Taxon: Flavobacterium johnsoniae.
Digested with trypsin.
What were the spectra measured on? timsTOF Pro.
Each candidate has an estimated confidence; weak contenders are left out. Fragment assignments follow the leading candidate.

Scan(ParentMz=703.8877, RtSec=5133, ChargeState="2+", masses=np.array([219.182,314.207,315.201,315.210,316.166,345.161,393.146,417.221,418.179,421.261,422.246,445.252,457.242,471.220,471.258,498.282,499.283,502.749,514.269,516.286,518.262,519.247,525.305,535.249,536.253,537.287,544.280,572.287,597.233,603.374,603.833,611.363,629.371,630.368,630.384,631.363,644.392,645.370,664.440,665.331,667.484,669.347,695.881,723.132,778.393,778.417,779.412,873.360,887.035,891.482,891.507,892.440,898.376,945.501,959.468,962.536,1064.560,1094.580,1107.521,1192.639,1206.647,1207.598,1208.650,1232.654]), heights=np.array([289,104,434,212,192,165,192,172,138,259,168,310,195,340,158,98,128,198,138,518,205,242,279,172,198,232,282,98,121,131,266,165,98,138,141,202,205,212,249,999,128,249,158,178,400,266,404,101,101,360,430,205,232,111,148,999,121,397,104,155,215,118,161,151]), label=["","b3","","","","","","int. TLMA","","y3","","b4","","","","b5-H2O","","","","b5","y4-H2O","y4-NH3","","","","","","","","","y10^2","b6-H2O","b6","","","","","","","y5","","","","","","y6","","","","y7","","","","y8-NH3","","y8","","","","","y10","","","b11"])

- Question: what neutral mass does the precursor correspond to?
  (m/z − 1.00728) × 2 = 1405.761 Da.

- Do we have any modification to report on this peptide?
  Negative.

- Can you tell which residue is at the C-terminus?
  It is arginine (R).

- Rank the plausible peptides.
  VTLMAILEDVFR
Posterior probability: 99%

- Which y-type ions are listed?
  y3, y5, y6, y7, y8 and y10.

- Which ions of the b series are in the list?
  b3, b4, b5, b6 and b11.

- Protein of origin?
  Transcription termination/antitermination protein NusA (nusA, A0A1M5G7I2), residues 22 to 33.